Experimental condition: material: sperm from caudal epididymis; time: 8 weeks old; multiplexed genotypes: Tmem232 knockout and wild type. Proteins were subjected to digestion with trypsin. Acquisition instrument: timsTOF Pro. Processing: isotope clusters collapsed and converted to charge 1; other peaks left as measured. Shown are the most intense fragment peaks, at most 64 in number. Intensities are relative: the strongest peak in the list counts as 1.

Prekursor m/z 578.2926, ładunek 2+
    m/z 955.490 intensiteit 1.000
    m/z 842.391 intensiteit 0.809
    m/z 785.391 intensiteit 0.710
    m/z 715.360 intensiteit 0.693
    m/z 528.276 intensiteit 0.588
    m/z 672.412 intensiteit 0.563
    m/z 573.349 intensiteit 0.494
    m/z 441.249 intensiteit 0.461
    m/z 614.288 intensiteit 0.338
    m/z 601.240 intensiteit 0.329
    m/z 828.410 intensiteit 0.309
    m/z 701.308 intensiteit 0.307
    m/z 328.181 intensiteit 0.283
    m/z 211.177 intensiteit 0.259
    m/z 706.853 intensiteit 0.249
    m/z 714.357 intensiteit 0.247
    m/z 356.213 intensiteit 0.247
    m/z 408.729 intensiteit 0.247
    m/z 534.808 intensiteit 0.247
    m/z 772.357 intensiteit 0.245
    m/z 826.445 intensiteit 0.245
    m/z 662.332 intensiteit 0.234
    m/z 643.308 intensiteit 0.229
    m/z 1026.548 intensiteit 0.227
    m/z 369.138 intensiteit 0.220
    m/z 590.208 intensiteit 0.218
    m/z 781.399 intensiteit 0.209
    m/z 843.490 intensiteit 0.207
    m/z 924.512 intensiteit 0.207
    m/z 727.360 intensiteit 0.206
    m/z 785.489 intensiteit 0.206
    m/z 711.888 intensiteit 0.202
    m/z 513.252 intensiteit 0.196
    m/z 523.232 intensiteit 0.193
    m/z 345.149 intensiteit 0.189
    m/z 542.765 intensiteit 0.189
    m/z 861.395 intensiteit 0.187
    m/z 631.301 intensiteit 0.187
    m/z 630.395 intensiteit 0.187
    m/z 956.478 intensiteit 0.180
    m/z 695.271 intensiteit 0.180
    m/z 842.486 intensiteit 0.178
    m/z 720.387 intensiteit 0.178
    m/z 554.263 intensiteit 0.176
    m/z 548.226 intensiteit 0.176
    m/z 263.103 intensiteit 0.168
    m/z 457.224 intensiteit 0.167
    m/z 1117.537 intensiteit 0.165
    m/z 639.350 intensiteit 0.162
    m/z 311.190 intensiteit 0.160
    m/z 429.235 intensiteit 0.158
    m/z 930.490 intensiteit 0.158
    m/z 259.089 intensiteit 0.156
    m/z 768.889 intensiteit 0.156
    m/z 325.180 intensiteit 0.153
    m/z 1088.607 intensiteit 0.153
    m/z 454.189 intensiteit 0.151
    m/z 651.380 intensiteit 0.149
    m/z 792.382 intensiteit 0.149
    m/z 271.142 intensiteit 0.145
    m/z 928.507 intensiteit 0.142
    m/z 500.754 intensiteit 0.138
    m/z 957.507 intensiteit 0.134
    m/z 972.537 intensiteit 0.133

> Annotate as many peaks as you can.
* 441.249 = y3+
* 528.276 = y4+
* 714.357 = y5+
* 785.391 = y6+
* 955.490 = y8+
* 1026.548 = y9+

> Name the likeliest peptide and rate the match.
EAGLAWSFFK
Posterior probability: 99%

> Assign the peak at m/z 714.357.
The peak at m/z 714.357 is y5+: the last 5 residues (WSFFK), charge 1+.